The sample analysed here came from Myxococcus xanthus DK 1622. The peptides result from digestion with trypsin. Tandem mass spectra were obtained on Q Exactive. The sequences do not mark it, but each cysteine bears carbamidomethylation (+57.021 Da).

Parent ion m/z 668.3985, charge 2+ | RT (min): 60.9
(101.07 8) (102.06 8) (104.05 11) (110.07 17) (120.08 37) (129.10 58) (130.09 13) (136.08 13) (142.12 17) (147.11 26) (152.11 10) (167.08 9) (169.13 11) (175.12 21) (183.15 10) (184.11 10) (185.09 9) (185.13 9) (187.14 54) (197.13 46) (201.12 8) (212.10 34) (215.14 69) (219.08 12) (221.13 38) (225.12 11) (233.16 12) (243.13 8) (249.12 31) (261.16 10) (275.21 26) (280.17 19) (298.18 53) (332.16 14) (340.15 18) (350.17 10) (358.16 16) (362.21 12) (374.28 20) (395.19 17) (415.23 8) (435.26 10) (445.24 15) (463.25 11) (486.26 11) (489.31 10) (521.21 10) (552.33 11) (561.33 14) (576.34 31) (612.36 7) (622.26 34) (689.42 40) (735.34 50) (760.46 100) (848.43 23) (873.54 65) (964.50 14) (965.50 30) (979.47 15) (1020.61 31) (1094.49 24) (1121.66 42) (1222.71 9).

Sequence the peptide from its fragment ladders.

The neutral mass calculated from the precursor m/z 668.3985 and charge 2+ is 1334.782 Da.

y series, C-terminal end first, starting from the mass of water plus a proton (19.018):
y1 147.11: +128.09 = K
y2 275.21: +128.10 = K
y3 374.28: +99.07 = V
y4 489.31: +115.03 = D
y6 689.42: +200.11 = a gap that could be L/I + S, or T + V
y8 873.54: +184.12 = a gap that could be A + L/I
y9 1020.61: +147.07 = F
y10 1121.66: +101.05 = T
y11 1222.71: +101.05 = T
Gap between the last y ion and the whole peptide (MH+): 113.08 = L/I

b series, read from the N-terminus, starting from a proton (1.007):
b2 215.14: +214.13 = a gap that could be L/I + T
b4 463.25: +248.11 = a gap that could be F + T
b5 576.34: +113.09 = L/I
b7 760.46: +184.12 = a gap that could be A + L/I

b 576.34 plus y 689.42 differs from the neutral mass plus two protons by 71.04 = A
b 760.46 plus y 689.42 differs from the neutral mass plus two protons by 113.08 = L/I
b 760.46 plus y 489.31 differs from the neutral mass plus two protons by 87.03 = S

The assignment is LTTFLALSDVKK, and calculation gives its mass as 1334.781 Da. The steps do not tell L from I, so the letters chosen there are not shown by the ladders.

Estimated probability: 0.99
Fragment matches: [(120.08, "immonium F"), (129.10, "y1-H2O"), (130.09, "y1-NH3"), (147.11, "y1"), (185.13, "LA internal"), (187.14, "a2"), (197.13, "b2-H2O"), (201.12, "LS internal"), (215.14, "b2"), (221.13, "TF-CO internal"), (233.16, "FL-CO internal"), (249.12, "TF internal"), (261.16, "FL internal"), (275.21, "y2"), (298.18, "b3-H2O"), (332.16, "TTF-H2O internal"), (350.17, "TTF internal"), (362.21, "TFL internal"), (374.28, "y3"), (435.26, "a4"), (445.24, "b4-H2O"), (463.25, "b4"), (489.31, "y4"), (552.33, "y10-H2O++"), (561.33, "y10++"), (576.34, "b5"), (689.42, "y6"), (760.46, "b7"), (873.54, "y8"), (1020.61, "y9"), (1121.66, "y10"), (1222.71, "y11")]